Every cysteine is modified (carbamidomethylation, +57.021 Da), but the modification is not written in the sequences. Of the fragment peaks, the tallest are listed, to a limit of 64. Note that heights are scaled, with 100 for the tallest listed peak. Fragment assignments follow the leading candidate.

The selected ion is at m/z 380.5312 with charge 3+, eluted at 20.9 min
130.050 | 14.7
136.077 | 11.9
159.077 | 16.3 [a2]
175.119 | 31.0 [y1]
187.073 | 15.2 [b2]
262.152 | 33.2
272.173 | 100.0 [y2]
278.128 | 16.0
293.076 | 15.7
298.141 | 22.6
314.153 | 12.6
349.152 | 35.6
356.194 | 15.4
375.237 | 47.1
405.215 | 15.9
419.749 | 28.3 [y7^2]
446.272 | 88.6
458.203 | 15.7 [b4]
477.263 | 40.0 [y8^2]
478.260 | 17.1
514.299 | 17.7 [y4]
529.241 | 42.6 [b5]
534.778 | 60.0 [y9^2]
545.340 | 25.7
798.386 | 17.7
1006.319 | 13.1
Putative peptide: ADDRAPIEPR (firm)
Mass error: -1.2 ppm
Intensity explained: 48%
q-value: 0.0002
Source protein: DNA, SC005 (AO090005000269, Q2USW3)
Protein positions: 45-54
Species: Aspergillus oryzae
Observed mass: 1138.572 Da
Order taken from the database: I7-E8

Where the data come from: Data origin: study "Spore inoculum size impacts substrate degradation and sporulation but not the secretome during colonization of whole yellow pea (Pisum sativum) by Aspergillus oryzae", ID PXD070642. The study covers Lathyrus oleraceus and Aspergillus oryzae RIB40. Recorded for this sample: material: aqueous extract of colonized pea; time: 7 days; medium: whole yellow pea (solid-state fermentation). Proteins were subjected to digestion with trypsin. Measured on Orbitrap Exploris 480.